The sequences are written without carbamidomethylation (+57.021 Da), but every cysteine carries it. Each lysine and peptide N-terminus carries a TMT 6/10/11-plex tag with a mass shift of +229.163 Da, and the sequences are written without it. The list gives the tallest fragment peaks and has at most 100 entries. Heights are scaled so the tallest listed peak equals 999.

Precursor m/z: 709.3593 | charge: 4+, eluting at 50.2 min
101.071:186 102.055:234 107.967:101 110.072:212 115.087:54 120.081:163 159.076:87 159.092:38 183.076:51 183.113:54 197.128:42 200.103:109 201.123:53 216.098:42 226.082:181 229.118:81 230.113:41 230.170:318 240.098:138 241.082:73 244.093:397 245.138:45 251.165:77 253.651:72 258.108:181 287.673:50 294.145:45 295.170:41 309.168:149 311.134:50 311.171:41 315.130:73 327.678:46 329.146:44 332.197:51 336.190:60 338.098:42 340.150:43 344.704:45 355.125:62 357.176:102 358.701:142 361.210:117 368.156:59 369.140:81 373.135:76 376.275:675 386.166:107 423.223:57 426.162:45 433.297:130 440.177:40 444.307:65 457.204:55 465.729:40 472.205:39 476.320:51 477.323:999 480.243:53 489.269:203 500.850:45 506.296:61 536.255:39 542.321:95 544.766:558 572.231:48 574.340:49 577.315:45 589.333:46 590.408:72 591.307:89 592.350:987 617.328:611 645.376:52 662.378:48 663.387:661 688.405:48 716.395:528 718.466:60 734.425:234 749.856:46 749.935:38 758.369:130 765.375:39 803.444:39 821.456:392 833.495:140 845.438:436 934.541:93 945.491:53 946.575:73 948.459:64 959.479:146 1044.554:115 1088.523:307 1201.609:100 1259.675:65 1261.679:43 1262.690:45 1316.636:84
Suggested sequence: MQQVENELDQAQEQLSAAN(deam)TK
Match probability: 99%
Mods: deamidation on N19; Chemical formula: C112[13C]8H198N30[15N]2O44S; Monoisotopic mass: 2833.4169 Da; Precursor error: -3.1 ppm; Share of listed intensity explained: 70%; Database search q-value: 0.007; From protein: Tropomyosin (A4URH3); Location: 50-70; Measured neutral mass: 2833.408 Da; Order not fixed by the main ion series: Q10-Q14
Annotation: imm. Q at 101.071 | imm. E at 102.055 | int SA at 159.076 | int LS-H2O at 183.113 | int QA at 200.103 | int LS at 201.123 | int EN-CO at 216.098 | int EN-H2O at 226.082 | int VE at 229.118 | int SAA at 230.113 | tag ion at 230.170 | int QE-H2O at 240.098 | int EN at 244.093 | int QE at 258.108 | y3-H2O++ at 287.673 | int AQE-H2O at 311.134 | int DQA at 315.130 | int AQE at 329.146 | y4++ at 332.197 | int ENE-H2O at 355.125 | int QVE at 357.176 | b1+ at 361.210 | int QEQ-H2O at 368.156 | int ENE at 373.135 | y1+ at 376.275 | int QEQ at 386.166 | int QAQE at 457.204 | int VENE at 472.205 | y2+ at 477.323 | b2+ at 489.269 | y3-H2O+ at 574.340 | a3+ at 589.333 | y3+ at 592.350 | b3+ at 617.328 | y4-H2O+ at 645.376 | y4+ at 663.387 | a4+ at 688.405 | b4+ at 716.395 | y5+ at 734.425 | y6-H2O+ at 803.444 | y6+ at 821.456 | b5+ at 845.438 | y7+ at 934.541 | b6+ at 959.479 | b7+ at 1088.523 | b8+ at 1201.609 | b9+ at 1316.636

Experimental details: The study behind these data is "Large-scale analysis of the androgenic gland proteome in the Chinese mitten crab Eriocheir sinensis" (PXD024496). Sample from Eriocheir sinensis. Sample details: material: androgenic gland. Digestion of the proteins employed trypsin. The peptide ions were fragmented by HCD; the mass spectrometer was Q Exactive HF.